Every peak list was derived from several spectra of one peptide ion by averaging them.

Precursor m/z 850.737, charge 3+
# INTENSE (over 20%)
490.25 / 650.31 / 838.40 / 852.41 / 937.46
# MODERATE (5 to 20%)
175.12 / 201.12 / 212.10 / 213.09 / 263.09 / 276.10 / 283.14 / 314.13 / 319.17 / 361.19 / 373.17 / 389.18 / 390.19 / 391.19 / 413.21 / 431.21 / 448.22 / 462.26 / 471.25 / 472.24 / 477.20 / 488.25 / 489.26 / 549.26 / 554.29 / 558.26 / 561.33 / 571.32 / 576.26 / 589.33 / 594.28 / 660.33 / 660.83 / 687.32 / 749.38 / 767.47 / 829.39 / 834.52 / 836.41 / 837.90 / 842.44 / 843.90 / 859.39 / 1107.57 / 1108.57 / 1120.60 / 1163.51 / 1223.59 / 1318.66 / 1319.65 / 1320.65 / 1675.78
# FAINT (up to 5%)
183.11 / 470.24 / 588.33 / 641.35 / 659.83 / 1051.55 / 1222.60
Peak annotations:
m/z 175.12: y1
m/z 319.17: y3
m/z 448.22: y4
m/z 549.26: y5
m/z 650.31: y6
m/z 749.38: y7
m/z 836.41: y8
m/z 937.46: y9
m/z 1107.57: y11
m/z 554.29: y11^2
m/z 1222.60: y12
m/z 1319.65: y13
m/z 660.33: y13^2
m/z 837.90: y17^2
m/z 201.12: b2
m/z 431.21: b4
m/z 594.28: b5
m/z 829.39: y17-NH3^2
m/z 183.11: b2-H2O
m/z 413.21: b4-H2O
m/z 576.26: b5-H2O
m/z 859.39: b8-NH3
m/z 283.14: int. PAN
m/z 660.83: y13^2 isotope
m/z 1108.57: y11 isotope
m/z 1223.59: y12 isotope
m/z 1320.65: y13 isotope
Top candidate: VTETYPANPNGSPN[+0.9840]GITSVTTESGR
How sure: fairly confident
Other possibilities: VTETYPANPN[+0.9840]GSPNGITSVTTESGR [doubtful]
Mods: deamidation on N14 | Elemental formula: C106H168N30O43 | Intensity explained: 42% | Backbone bonds with an ion: 15 of 24

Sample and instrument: Sample source (organism): Escherichia coli. Ions fragmented via HCD.